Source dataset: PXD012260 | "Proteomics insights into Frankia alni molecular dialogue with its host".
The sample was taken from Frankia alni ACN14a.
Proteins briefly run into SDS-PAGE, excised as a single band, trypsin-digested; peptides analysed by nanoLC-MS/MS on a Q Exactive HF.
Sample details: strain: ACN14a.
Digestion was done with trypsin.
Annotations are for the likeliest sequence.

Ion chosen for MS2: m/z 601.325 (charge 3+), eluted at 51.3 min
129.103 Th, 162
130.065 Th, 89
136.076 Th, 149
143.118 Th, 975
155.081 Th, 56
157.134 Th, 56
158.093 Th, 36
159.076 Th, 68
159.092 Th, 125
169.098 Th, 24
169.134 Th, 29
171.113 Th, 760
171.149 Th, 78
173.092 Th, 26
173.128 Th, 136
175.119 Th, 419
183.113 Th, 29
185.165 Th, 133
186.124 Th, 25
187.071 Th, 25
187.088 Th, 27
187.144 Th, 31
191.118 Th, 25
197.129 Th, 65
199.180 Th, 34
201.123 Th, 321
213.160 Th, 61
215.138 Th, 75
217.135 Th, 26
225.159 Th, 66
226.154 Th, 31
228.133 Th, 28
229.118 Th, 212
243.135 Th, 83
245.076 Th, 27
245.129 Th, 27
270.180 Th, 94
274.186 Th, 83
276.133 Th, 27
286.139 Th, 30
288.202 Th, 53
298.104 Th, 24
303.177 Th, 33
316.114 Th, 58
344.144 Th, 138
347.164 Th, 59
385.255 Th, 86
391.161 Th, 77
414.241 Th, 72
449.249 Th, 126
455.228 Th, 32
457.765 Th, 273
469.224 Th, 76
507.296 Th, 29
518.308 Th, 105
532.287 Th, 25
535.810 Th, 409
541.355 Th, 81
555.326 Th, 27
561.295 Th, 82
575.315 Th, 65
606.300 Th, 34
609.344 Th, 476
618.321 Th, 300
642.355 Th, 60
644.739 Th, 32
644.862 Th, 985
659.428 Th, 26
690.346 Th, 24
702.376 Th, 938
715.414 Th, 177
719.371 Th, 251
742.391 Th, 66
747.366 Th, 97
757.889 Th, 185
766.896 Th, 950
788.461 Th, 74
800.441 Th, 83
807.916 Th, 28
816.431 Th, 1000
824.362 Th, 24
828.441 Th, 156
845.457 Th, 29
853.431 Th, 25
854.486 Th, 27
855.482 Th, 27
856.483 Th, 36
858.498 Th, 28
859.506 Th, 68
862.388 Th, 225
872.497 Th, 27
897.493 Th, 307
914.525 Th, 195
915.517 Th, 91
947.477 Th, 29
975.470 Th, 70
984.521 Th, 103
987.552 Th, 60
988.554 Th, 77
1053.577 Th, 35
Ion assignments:
y1 175.119
y2 288.202
y3 385.255
y4 541.355
y7 914.525
y7++ 457.765
y8++ 507.296
y9++ 535.810
y10++ 609.344
y11++ 644.862
y12++ 702.376
y13++ 766.896
y14++ 816.431
b2 171.113
b3 270.180
b14++ 757.889
y1-NH3 158.093
y6-NH3 800.441
y7-NH3 897.493
y7-NH3++ 449.249
y9-NH3 1053.577
y14-NH3++ 807.916
a2 143.118
int(DA-CO) 159.076
int(VP-CO) 169.134
int(DA) 187.071
int(VP) 197.129
int(VE-CO) 201.123
int(PF-CO) 217.135
int(VE) 229.118
int(ED) 245.076
int(PF) 245.129
int(AFG) 276.133
int(EDA-H2O) 298.104
int(EDA) 316.114
int(VED) 344.144
int(DAFG) 391.161
Best candidate: AVVEDAFGVPFERPIR [high, 99%]
Modified residues: none
Formula: C83H128N22O23
Theoretical neutral mass: 1800.9523 Da
Backbone bonds with an ion: 12 of 15
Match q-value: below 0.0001
Source protein: Oxidoreductase (FRAAL5403, Q0RES0)
Position in protein: 96-111
Protein's organism: Frankia alni
Observed mass: 1800.953 Da
Order not fixed by the main ion series: A1-V2, P10-E12